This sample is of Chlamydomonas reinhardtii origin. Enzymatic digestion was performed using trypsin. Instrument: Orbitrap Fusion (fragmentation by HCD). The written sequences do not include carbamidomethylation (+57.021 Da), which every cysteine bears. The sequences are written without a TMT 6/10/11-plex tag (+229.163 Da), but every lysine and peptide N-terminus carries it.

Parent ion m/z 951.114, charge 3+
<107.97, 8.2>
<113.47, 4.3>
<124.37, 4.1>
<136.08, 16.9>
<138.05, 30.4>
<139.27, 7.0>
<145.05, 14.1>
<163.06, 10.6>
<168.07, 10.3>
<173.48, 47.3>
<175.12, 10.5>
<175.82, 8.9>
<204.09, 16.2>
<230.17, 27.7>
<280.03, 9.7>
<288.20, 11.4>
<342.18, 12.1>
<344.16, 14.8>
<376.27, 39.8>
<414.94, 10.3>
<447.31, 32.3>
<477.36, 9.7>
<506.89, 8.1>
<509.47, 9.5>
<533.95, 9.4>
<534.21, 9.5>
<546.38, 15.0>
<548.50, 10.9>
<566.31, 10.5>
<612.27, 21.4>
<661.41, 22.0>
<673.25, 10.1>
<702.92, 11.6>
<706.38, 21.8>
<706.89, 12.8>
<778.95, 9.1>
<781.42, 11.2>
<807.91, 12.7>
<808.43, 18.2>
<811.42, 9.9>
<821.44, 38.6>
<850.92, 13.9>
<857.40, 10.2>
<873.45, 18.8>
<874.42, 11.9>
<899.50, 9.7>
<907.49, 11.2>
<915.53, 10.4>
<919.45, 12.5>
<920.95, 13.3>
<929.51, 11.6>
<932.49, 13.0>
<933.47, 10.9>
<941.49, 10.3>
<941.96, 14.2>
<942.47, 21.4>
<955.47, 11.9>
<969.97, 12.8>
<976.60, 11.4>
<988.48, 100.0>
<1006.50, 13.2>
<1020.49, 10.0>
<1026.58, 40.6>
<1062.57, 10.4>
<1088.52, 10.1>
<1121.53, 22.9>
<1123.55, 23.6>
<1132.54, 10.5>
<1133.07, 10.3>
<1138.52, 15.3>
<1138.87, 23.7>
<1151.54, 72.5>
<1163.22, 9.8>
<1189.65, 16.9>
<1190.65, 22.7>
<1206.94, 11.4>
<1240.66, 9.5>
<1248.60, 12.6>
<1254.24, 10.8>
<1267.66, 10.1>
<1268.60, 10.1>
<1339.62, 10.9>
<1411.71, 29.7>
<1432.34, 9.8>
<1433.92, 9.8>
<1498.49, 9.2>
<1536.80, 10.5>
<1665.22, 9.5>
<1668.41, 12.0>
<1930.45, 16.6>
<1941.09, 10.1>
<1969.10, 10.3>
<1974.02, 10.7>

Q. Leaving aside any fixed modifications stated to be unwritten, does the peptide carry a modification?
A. Yes - oxidation on M13.

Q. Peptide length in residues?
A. A total of 21 residues.

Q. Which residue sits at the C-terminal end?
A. K, that is, lysine.

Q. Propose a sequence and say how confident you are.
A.
1. GINTEEDYPYTAM[Oxidation]DGQCDVAK, almost certain, 99%

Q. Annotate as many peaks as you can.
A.
y1 376.27
y2 447.31
y3 546.38
y4 661.41
y5 821.44
y7 1006.50
y8 1121.53
y9 1268.60
y10 1339.62
b6 873.45
b7 988.48
b8 1151.54
b9 1248.60
a8 1123.55
immonium Y 136.08
whole tag 230.17

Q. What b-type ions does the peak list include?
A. b6, b7, b8 and b9.

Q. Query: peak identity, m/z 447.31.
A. m/z 447.31 is identified as y2, representing the last 2 residues (AK), charge 1+.

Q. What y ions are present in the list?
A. y1, y2, y3, y4, y5, y7, y8, y9 and y10.

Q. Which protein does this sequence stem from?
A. Uncharacterized protein (CHLRE_09g407700v5, A0A2K3DFE4), residues 214 to 234.